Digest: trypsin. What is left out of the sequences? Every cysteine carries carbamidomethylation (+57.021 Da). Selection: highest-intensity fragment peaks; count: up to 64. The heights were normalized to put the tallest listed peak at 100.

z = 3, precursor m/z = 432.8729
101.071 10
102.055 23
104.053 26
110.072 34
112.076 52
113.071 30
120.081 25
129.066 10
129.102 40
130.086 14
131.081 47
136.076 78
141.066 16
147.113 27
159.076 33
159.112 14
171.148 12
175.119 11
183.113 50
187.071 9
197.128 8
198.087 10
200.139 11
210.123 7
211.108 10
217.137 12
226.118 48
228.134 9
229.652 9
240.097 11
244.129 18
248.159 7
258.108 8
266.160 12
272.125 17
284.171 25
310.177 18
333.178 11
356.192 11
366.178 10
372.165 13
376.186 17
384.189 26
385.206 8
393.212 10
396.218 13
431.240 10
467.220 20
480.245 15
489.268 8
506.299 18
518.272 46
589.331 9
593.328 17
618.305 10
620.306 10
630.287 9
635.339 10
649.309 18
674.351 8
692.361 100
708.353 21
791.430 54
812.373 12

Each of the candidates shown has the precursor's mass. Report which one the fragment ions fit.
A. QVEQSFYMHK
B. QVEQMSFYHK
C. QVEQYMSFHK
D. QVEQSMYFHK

Choice C (QVEQYMSFHK).

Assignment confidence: very high, 99%
Peak labels: 101.071 a1, 102.055 imm(E), 104.053 imm(M), 110.072 imm(H), 120.081 imm(F), 129.102 y1-H2O, 130.086 y1-NH3, 136.076 imm(Y), 147.113 y1, 200.139 a2, 210.123 b2-H2O, 211.108 b2-NH3, 228.134 b2, 266.160 y2-H2O, 284.171 y2, 372.165 internal SFH, 431.240 y3, 467.220 b4-H2O, 518.272 y4, 630.287 b5-H2O, 649.309 y5, 812.373 y6